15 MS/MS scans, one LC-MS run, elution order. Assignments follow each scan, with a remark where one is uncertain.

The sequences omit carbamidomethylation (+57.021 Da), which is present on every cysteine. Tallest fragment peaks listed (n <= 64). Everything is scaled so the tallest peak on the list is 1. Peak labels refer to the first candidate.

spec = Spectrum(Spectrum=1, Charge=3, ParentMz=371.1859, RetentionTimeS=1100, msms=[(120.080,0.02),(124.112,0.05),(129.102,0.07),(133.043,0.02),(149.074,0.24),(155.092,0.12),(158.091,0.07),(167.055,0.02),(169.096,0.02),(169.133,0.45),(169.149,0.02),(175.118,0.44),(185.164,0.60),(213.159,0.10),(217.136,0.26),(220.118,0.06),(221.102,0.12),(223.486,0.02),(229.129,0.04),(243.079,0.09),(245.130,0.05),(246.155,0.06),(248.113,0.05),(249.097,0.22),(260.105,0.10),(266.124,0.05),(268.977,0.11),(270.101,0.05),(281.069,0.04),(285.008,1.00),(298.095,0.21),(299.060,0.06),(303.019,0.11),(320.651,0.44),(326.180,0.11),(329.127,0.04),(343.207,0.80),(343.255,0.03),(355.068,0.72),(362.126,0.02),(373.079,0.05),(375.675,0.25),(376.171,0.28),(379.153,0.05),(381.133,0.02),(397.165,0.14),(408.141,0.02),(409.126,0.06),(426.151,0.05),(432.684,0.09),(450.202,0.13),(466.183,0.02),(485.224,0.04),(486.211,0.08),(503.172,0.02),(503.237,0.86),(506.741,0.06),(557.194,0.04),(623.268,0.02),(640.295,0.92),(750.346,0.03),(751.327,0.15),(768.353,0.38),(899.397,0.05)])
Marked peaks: 175.118 [y1 +R] | 246.155 [y2 +A] | 343.207 [y3 +P] | 503.237 [y4 +C] | 640.295 [y5 +H] | 320.651 [y5 2+] | 768.353 [y6 +Q] | 899.397 [y7 +M] | 450.202 [y7 2+] | 506.741 [y8 2+ +L] | 213.159 [b2 +VL] | 158.091 [y1-NH3] | 229.129 [y2-NH3] | 326.180 [y3-NH3] | 485.224 [y4-H2O] | 486.211 [y4-NH3] | 623.268 [y5-NH3] | 376.171 [b6-H2O 2+] | 185.164 [a2] | 169.096 [int. PA] | 217.136 [int. LM-CO] | 245.130 [int. LM] | 260.105 [int. MQ] | 266.124 [int. QH] | 270.101 [int. HC-CO] | 298.095 [int. HC] | 329.127 [int. CPA] | 397.165 [int. MQH] | 426.151 [int. QHC] | 466.183 [int. HCPA] | 557.194 [int. MQHC] | 133.043 [C(cam) immonium]
Possible sequences:
- VLMQHCPAR (confidence 0.99)
Protein match: Lysine-specific demethylase 2A (Kdm2a, P59997)
Species: Mus musculus

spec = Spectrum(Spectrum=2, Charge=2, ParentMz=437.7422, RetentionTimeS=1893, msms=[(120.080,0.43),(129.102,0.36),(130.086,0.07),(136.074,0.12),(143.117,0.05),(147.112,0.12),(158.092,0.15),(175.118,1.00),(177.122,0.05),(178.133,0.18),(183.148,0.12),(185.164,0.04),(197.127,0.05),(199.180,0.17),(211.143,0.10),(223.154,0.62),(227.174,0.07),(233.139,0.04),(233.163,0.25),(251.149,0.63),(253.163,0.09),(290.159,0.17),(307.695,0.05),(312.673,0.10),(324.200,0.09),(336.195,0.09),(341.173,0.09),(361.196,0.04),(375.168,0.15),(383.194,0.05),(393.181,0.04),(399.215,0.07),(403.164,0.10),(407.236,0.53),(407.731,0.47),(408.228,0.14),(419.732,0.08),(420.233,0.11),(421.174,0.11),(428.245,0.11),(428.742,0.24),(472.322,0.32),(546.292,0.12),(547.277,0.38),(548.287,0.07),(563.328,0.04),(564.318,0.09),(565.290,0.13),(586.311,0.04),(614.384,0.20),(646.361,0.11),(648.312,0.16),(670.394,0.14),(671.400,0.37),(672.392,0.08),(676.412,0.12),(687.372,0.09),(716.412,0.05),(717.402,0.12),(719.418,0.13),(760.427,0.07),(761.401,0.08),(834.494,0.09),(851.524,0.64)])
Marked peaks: 175.118 [y1 +R] | 472.322 [y4 +IAL] | 403.164 [b3 +ECL] | 158.092 [y1-NH3] | 375.168 [a3] | 428.742 [precursor-H2O 2+]
Possible sequences:
- ECLIALR (confidence 0.25)
- something unlisted (confidence 0.75)

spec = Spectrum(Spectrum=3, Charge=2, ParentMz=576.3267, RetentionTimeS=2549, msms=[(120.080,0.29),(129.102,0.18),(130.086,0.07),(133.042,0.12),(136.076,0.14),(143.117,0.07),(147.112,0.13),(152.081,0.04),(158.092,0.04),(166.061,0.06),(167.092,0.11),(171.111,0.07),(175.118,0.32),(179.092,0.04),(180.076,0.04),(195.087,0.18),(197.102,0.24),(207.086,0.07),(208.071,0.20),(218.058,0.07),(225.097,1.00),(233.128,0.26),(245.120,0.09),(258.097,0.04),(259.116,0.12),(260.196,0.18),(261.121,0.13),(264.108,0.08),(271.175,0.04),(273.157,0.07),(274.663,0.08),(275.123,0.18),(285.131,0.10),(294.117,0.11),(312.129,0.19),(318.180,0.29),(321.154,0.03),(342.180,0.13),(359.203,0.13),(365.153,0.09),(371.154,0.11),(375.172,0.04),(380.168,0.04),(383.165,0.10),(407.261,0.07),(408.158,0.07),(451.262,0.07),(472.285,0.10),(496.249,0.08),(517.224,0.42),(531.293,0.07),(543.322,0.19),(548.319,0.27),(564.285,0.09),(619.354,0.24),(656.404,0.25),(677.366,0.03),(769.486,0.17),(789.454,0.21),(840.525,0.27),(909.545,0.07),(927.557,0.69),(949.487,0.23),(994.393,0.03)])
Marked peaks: 175.118 [y1 +R] | 359.203 [y3 +PS] | 472.285 [y4 +L] | 543.322 [y5 +A] | 656.404 [y6 +L] | 769.486 [y7 +L] | 840.525 [y8 +A] | 927.557 [y9 +S] | 225.097 [b2 +SH] | 312.129 [b3 +S] | 383.165 [b4 +A] | 496.249 [b5 +L] | 158.092 [y1-NH3] | 245.120 [y2-NH3] | 909.545 [y9-H2O] | 207.086 [b2-H2O] | 294.117 [b3-H2O] | 365.153 [b4-H2O] | 197.102 [a2]
Possible sequences:
- SHSALLALPSR (confidence 0.99)
Protein match: RNA helicase Mov10l1 (Mov10l1, Q99MV5)
Species: Mus musculus
Probable co-eluting peptide: HHNQPYCGIAPYIR, charge 3, m/z 575.94; its peaks: 275.123 [b2] | 451.262 [y3] | 517.224 [b4] | 548.319 [y4] | 619.354 [y5] | 789.454 [y7] | 949.487 [y8] | 994.393 [b8]

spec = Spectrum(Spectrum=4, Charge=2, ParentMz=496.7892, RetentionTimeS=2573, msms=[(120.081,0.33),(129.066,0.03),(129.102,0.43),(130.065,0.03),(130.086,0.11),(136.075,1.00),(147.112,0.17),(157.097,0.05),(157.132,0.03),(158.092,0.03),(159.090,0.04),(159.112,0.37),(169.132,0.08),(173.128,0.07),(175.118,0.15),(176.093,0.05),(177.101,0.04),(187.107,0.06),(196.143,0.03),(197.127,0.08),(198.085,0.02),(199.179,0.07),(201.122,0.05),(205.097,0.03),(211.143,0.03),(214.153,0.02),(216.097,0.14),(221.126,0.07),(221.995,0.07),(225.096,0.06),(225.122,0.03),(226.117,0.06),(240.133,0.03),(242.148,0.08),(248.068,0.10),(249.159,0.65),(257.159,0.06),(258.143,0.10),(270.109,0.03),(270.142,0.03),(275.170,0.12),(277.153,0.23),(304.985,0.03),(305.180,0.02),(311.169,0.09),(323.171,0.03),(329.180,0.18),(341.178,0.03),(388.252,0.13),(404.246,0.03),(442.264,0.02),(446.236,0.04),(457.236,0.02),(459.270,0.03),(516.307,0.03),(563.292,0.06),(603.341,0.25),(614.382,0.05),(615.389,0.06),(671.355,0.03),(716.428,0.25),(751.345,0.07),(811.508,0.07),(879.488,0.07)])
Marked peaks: 147.112 [y1 +K] | 275.170 [y2 +Q] | 388.252 [y3 +L] | 516.307 [y4 +Q] | 603.341 [y5 +S] | 716.428 [y6 +I] | 879.488 [y7 +Y] | 277.153 [b2 +LY] | 129.102 [y1-H2O] | 130.086 [y1-NH3] | 257.159 [y2-H2O] | 258.143 [y2-NH3] | 249.159 [a2] | 173.128 [int. IS-CO] | 198.085 [int. SQ-H2O] | 201.122 [int. IS] | 214.153 [int. QL-CO] | 216.097 [int. SQ] | 242.148 [int. QL] | 311.169 [int. ISQ-H2O] | 329.180 [int. ISQ] | 442.264 [int. ISQL] | 457.236 [int. SQLQ] | 136.075 [Y immonium]
Possible sequences:
- LYISQLQK (confidence 0.99)
Protein match: Breast cancer metastasis-suppressor 1-like protein (Brms1l, Q3U1T3)
Species: Mus musculus

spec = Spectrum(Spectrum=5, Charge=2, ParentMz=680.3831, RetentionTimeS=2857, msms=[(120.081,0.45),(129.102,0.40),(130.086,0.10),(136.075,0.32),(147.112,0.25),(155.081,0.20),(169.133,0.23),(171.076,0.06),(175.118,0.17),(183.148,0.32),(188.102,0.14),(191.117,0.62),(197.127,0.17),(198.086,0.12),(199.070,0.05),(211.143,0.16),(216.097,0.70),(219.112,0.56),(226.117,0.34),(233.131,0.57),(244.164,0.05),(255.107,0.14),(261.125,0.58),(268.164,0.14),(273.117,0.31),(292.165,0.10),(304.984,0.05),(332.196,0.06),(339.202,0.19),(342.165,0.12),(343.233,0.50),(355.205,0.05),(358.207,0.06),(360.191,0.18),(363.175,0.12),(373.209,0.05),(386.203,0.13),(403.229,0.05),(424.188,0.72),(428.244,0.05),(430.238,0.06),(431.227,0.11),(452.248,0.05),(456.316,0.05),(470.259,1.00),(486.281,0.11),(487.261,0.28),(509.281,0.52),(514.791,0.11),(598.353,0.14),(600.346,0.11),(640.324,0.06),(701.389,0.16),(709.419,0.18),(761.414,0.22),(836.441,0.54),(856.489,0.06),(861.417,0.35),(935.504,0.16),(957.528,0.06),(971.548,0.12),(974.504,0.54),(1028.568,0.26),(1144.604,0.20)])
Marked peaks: 147.112 [y1 +K] | 373.209 [y3 +PE] | 470.259 [y4 +P] | 598.353 [y5 +K] | 761.414 [y6 +Y] | 971.548 [y8 +PI] | 1028.568 [y9 +G] | 514.791 [y9 2+] | 219.112 [b2 +AF] | 332.196 [b3 +I] | 129.102 [y1-H2O] | 130.086 [y1-NH3] | 452.248 [y4-H2O] | 856.489 [y7-H2O] | 191.117 [a2] | 268.164 [int. IGP] | 431.227 [int. GPIY] | 120.081 [F immonium] | 136.075 [Y immonium]
Possible sequences:
- AFIGPIYKPPEK (confidence 0.99)
Protein match: NEDD4-binding protein 2-like 2 (N4bp2l2, Q8JZS6)
Species: Mus musculus
Probable co-eluting peptide: NTGIICTIGPASR, charge 2, m/z 680.35; its peaks: 175.118 [y1] | 216.097 [b2] | 273.117 [b3] | 386.203 [b4] | 430.238 [y4] | 487.261 [y5] | 600.346 [y6] | 701.389 [y7] | 861.417 [y8] | 974.504 [y9] | 1144.604 [y11]

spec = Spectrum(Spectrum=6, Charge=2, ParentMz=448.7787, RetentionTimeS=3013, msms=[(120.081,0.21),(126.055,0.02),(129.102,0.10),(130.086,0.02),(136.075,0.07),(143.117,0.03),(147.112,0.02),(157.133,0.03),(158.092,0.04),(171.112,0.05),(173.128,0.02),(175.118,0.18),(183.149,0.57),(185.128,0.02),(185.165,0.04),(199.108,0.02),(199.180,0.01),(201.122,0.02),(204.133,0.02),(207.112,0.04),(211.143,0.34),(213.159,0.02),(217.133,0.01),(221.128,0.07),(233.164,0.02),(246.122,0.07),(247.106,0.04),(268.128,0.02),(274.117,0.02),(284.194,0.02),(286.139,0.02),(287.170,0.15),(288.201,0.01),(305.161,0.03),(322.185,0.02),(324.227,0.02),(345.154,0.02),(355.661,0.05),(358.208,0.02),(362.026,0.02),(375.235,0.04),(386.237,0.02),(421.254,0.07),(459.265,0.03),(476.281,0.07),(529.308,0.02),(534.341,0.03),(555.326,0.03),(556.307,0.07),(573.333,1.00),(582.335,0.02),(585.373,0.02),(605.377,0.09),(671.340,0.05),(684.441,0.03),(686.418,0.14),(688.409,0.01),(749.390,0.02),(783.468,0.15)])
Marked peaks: 175.118 [y1 +R] | 288.201 [y2 +L] | 375.235 [y3 +S] | 476.281 [y4 +T] | 573.333 [y5 +P] | 287.170 [y5 2+] | 686.418 [y6 +I] | 783.468 [y7 +P] | 211.143 [b2 +IP] | 324.227 [b3 +I] | 158.092 [y1-NH3] | 358.208 [y3-NH3] | 555.326 [y5-H2O] | 556.307 [y5-NH3] | 183.149 [a2] | 171.112 [int. PT-CO] | 173.128 [int. SL-CO] | 199.108 [int. PT] | 201.122 [int. SL] | 268.128 [int. PTS-H2O] | 286.139 [int. PTS]
Possible sequences:
- IPIPTSLR (confidence 0.99)
Protein match: Large ribosomal subunit protein uL14m (Mrpl14, Q9D1I6)
Species: Mus musculus

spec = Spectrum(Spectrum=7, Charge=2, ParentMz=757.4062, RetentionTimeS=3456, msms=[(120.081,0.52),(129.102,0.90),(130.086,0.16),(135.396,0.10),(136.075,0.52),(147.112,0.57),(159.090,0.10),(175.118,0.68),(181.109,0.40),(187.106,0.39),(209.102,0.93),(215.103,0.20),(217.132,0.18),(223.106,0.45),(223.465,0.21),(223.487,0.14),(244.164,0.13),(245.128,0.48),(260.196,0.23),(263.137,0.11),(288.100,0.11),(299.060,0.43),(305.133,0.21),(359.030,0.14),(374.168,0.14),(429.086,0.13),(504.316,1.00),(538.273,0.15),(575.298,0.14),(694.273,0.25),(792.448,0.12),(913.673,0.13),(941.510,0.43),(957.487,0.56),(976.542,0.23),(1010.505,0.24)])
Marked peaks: 147.112 [y1 +K] | 260.196 [y2 +L] | 504.316 [y4 +PF] | 976.542 [y8] | 209.102 [b2 +HA] | 538.273 [b5 +NSK] | 1010.505 [b9] | 129.102 [y1-H2O] | 130.086 [y1-NH3] | 305.133 [b3-H2O] | 181.109 [a2] | 374.168 [int. PFE] | 120.081 [F immonium]
Possible sequences:
- HANSKPFEVPFLK (confidence 0.90)
Protein match: ADP-sugar pyrophosphatase (Nudt5, Q9JKX6)
Species: Mus musculus

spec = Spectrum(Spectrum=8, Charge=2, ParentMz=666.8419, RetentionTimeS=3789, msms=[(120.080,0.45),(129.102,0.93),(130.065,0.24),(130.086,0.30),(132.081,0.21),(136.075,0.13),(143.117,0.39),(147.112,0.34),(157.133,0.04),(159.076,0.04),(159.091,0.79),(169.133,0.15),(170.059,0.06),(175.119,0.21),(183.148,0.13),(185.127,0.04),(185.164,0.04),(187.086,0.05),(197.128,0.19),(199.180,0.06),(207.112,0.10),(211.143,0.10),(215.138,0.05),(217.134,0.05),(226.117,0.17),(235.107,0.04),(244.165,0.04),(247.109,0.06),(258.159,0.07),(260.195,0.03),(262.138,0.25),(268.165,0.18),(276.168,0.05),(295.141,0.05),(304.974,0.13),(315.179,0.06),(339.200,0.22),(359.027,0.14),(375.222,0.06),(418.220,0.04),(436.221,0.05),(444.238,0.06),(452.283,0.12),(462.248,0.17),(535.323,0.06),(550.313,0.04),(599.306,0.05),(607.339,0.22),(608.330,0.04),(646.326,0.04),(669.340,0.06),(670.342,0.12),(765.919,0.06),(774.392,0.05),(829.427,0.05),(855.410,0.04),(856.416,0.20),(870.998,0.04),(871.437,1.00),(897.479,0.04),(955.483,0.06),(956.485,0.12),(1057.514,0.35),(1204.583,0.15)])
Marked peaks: 175.119 [y1 +R] | 418.220 [y3 +WG] | 646.326 [y5 +EV] | 774.392 [y6 +Q] | 871.437 [y7 +P] | 436.221 [y7 2+] | 1057.514 [y8 +W] | 1204.583 [y9 +F] | 276.168 [b2 +KF] | 462.248 [b3 +W] | 258.159 [b2-H2O] | 444.238 [b3-H2O] | 669.340 [b5-H2O] | 120.080 [F immonium] | 159.091 [W immonium]
Possible sequences:
- KFWPQEVWGR (confidence 0.99)

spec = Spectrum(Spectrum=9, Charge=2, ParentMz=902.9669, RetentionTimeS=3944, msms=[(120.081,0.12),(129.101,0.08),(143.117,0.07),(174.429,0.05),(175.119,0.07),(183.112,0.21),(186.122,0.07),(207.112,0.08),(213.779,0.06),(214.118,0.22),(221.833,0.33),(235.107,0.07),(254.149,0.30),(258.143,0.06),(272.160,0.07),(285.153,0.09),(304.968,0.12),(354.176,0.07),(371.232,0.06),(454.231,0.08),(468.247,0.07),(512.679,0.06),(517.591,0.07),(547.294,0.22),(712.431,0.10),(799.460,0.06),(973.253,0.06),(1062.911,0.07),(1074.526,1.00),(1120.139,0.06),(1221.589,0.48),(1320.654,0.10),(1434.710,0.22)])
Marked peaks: 175.119 [y1 +R] | 547.294 [y4 +PFQ] | 1074.526 [y9] | 1221.589 [y10 +F] | 1320.654 [y11 +V] | 1434.710 [y12 +N] | 272.160 [b3 +ISA] | 371.232 [b4 +V] | 183.112 [b2-H2O] | 254.149 [b3-H2O] | 468.247 [b5-NH3] | 186.122 [int. VN-CO] | 214.118 [int. VN] | 258.143 [int. SAV] | 285.153 [int. AVN] | 120.081 [F immonium]
Possible sequences:
- ISAVNVFPSNTQPFQR (confidence 0.90)
Protein match: WD repeat and FYVE domain-containing protein 3 (Wdfy3, Q6VNB8)
Species: Mus musculus

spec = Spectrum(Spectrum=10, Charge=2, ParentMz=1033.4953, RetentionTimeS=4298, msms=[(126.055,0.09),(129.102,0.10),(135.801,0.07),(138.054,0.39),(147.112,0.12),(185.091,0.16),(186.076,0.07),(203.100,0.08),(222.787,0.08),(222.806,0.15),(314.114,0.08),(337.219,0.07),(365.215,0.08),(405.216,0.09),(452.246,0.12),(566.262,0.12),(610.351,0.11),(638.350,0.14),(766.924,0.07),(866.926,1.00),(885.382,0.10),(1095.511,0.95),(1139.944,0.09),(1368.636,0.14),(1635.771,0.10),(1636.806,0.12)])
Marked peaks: 147.112 [y1 +K] | 566.262 [y6] | 885.382 [y9 +TSM] | 1095.511 [y11 +PL] | 1368.636 [y14 +SSV] | 1635.771 [y17 +PGL] | 866.926 [y18 2+ +P] | 203.100 [b2 +TT] | 129.102 [y1-H2O] | 185.091 [b2-H2O] | 365.215 [int. PPGL] | 452.246 [int. PPGLS]
Possible sequences:
- TTMPPGLSSVPLTSMGSSGMK (confidence 0.90)
Protein match: E1A-binding protein p400 (Ep400, Q8CHI8)
Species: Mus musculus

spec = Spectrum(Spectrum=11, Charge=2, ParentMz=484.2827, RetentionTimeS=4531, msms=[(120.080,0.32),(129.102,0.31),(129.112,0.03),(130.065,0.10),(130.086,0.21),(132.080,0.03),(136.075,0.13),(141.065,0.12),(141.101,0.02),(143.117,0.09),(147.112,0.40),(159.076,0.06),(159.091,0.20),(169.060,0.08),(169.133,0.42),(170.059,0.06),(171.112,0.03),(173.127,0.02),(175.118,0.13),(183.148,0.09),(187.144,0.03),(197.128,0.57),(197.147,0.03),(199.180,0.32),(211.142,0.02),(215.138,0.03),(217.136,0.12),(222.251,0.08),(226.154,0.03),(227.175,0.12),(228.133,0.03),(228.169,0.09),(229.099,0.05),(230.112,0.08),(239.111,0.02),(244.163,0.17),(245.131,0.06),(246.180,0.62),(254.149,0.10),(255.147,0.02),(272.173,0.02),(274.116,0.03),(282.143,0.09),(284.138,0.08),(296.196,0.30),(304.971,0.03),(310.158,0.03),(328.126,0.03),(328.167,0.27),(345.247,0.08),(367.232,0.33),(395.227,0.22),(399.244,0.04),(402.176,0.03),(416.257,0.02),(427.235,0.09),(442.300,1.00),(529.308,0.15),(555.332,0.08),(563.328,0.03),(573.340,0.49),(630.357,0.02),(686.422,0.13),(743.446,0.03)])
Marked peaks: 147.112 [y1 +K] | 246.180 [y2 +V] | 345.247 [y3 +V] | 442.300 [y4 +P] | 573.340 [y5 +M] | 686.422 [y6 +L] | 169.060 [b2 +[Gln->pyro-Glu]-QG] | 282.143 [b3 +L] | 395.227 [b4 +L] | 129.102 [y1-H2O] | 130.086 [y1-NH3] | 228.169 [y2-H2O] | 141.065 [a2] | 254.149 [a3] | 367.232 [a4] | 296.196 [int. PVV] | 328.167 [int. MPV] | 427.235 [int. MPVV]
Possible sequences:
- [Gln->pyro-Glu]-QGLLMPVVK (confidence 0.99)
Protein match: DNA polymerase delta catalytic subunit (Pold1, P52431)
Species: Mus musculus

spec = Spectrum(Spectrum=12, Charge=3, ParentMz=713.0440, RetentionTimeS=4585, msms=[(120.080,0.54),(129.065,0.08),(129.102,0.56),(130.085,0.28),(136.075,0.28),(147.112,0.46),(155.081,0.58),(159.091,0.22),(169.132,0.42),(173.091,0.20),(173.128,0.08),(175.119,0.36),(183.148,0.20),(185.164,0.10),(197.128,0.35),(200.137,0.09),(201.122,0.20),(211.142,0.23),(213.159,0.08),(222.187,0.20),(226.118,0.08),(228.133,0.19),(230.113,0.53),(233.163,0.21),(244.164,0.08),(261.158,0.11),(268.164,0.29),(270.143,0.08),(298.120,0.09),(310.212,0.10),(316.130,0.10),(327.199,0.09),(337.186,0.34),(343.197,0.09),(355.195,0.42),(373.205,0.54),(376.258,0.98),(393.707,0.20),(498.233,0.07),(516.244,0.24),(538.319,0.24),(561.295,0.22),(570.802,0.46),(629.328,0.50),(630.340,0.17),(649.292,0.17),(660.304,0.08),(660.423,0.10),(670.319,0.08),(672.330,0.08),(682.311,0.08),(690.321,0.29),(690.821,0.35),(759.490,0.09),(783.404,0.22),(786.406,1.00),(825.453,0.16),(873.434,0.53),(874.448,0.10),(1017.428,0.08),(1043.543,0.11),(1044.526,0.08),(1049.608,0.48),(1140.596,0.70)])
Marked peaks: 147.112 [y1 +K] | 561.295 [y5] | 786.406 [y7 +PQ] | 393.707 [y7 2+] | 873.434 [y8 +S] | 1043.543 [y10 +GL] | 1140.596 [y11 +P] | 570.802 [y11 2+] | 825.453 [y16 2+] | 173.091 [b2 +AT] | 270.143 [b3 +P] | 129.102 [y1-H2O] | 130.085 [y1-NH3] | 672.330 [y6-NH3] | 155.081 [b2-H2O] | 670.319 [b7-H2O] | 783.404 [b8-H2O] | 268.164 [int. PGL] | 298.120 [int. PMS-H2O] | 310.212 [int. LPV] | 316.130 [int. PMS] | 355.195 [int. PGLS] | 516.244 [int. PMSSL] | 629.328 [int. PMSSLL]
Possible sequences:
- ATPMSSLLPVPGLSPQGQQTK (confidence 0.90)
Protein match: AT-rich interactive domain-containing protein 3B (Arid3b, Q9Z1N7)
Species: Mus musculus

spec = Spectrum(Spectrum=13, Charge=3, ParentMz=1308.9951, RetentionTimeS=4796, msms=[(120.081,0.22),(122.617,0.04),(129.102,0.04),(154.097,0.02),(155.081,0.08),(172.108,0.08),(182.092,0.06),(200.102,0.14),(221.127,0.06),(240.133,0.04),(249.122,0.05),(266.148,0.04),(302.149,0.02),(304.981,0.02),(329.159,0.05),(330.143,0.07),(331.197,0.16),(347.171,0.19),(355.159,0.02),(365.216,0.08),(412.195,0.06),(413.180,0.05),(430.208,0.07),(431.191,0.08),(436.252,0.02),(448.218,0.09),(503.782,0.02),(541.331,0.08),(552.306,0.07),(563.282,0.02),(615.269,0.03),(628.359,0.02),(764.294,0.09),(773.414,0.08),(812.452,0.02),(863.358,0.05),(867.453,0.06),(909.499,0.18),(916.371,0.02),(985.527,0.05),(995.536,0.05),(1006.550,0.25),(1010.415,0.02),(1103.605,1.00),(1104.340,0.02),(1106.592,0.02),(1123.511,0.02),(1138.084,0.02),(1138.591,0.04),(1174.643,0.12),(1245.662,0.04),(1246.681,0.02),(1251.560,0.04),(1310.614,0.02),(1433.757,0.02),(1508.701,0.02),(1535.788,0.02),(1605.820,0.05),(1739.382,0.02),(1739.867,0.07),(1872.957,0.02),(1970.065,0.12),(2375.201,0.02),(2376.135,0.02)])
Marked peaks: 331.197 [y3 +PSK] | 541.331 [y5 +PL] | 628.359 [y6 +S] | 812.452 [y8 +PS] | 909.499 [y9 +P] | 1006.550 [y10 +P] | 503.782 [y10 2+] | 1103.605 [y11 +P] | 552.306 [y11 2+] | 1174.643 [y12 +A] | 1245.662 [y13 +A] | 1433.757 [y15 +ST] | 1970.065 [y21] | 985.527 [y21 2+] | 1739.382 [y34 2+] | 200.102 [b2 +QA] | 347.171 [b3 +F] | 448.218 [b4 +T] | 129.102 [y1-H2O] | 182.092 [b2-H2O] | 329.159 [b3-H2O] | 330.143 [b3-NH3] | 430.208 [b4-H2O] | 431.191 [b4-NH3] | 615.269 [b6-NH3] | 172.108 [a2] | 221.127 [int. FT-CO] | 240.133 [int. AAP] | 249.122 [int. FT] | 266.148 [int. PPA] | 365.216 [int. PPAV] | 436.252 [int. PPAVA] | 563.282 [int. PPPPSS] | 120.081 [F immonium]
Possible sequences:
- QAFTPSSTMMEVFLQEKPPAVATSTAAPPPPSSPLPSK (confidence 0.90)

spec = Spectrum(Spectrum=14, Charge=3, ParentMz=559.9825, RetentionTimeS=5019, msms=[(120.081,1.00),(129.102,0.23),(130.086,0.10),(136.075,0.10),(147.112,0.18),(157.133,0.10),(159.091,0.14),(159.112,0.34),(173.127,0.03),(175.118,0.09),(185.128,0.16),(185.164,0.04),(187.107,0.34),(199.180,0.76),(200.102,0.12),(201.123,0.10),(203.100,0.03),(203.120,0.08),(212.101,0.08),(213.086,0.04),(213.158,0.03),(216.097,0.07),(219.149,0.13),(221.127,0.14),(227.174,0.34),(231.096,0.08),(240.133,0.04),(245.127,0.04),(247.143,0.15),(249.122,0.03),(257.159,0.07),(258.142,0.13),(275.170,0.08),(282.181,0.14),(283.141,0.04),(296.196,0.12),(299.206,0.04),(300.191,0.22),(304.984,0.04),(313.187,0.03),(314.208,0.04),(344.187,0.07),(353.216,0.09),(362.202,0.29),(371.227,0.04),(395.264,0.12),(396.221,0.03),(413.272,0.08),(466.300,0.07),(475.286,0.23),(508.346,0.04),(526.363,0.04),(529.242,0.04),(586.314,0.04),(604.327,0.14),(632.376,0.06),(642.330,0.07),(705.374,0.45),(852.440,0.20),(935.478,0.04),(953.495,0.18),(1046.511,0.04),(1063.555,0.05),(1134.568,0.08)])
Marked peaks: 147.112 [y1 +K] | 275.170 [y2 +Q] | 362.202 [y3 +S] | 475.286 [y4 +L] | 604.327 [y5 +E] | 705.374 [y6 +T] | 852.440 [y7 +F] | 953.495 [y8 +T] | 227.174 [b2 +LL] | 314.208 [b3 +S] | 413.272 [b4 +V] | 129.102 [y1-H2O] | 130.086 [y1-NH3] | 257.159 [y2-H2O] | 258.142 [y2-NH3] | 344.187 [y3-H2O] | 586.314 [y5-H2O] | 935.478 [y8-H2O] | 1134.568 [y10-H2O] | 296.196 [b3-H2O] | 395.264 [b4-H2O] | 508.346 [b5-H2O] | 199.180 [a2] | 157.133 [int. LA-CO] | 159.112 [int. SV-CO] | 173.127 [int. LS-CO] | 185.128 [int. LA] | 185.164 [int. VL-CO] | 187.107 [int. SV] | 200.102 [int. AQ] | 201.123 [int. LS] | 203.100 [int. TE-CO] | 213.086 [int. TE-H2O] | 213.158 [int. VL] | 216.097 [int. SQ] | 221.127 [int. TF-CO] | 231.096 [int. TE] | 249.122 [int. TF] | 282.181 [int. LSV-H2O] | 300.191 [int. LSV] | 313.187 [int. LAQ] | 371.227 [int. SVLA] | 120.081 [F immonium]
Possible sequences:
- LLSVLAQTFTELSQK (confidence 0.99)

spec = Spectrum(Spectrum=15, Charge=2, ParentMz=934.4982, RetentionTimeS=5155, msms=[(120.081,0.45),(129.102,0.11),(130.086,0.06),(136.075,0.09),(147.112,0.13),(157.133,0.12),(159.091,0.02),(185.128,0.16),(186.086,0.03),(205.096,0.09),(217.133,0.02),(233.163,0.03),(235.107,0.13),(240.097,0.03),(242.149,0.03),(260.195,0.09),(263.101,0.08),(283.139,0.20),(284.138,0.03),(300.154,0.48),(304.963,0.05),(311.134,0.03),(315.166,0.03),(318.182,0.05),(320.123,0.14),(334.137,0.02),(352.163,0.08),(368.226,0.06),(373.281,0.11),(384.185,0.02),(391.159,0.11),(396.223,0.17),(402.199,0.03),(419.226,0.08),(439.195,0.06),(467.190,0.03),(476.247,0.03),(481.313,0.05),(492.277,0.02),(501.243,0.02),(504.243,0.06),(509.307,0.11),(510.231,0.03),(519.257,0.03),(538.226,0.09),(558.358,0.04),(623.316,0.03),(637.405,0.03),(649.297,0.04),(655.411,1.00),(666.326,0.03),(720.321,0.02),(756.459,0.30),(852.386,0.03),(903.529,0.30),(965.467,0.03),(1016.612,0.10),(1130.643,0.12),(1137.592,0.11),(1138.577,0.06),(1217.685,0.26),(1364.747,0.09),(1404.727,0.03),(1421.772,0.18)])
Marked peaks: 147.112 [y1 +K] | 260.195 [y2 +L] | 373.281 [y3 +L] | 558.358 [y5 +GQ] | 655.411 [y6 +P] | 756.459 [y7 +T] | 903.529 [y8 +F] | 1016.612 [y9 +L] | 1130.643 [y10 +N] | 1217.685 [y11 +S] | 1364.747 [y12 +F] | 1421.772 [y13 +G] | 185.128 [b2 +IA] | 300.154 [b3 +D] | 504.243 [b5 +FG] | 852.386 [b8 +FSN] | 965.467 [b9 +L] | 129.102 [y1-H2O] | 130.086 [y1-NH3] | 157.133 [a2] | 476.247 [a5] | 186.086 [int. GQ] | 205.096 [int. FG] | 235.107 [int. FS] | 242.149 [int. QL] | 263.101 [int. DF] | 283.139 [int. PGQ] | 315.166 [int. SNL] | 320.123 [int. DFG] | 334.137 [int. ADF] | 352.163 [int. FGF] | 384.185 [int. TPGQ] | 391.159 [int. ADFG] | 396.223 [int. PGQL] | 439.195 [int. FGFS] | 467.190 [int. DFGF] | 509.307 [int. PGQLL] | 120.081 [F immonium]
Possible sequences:
- IADFGFSNLFTPGQLLK (confidence 0.99)
Protein match: Serine/threonine-protein kinase SIK3 (Sik3, Q6P4S6)
Species: Mus musculus

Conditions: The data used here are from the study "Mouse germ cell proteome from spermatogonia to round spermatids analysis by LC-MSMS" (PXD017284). Species: Mus musculus. The digesting enzyme was trypsin. Recorded with HCD fragmentation (instrument: Q Exactive HF).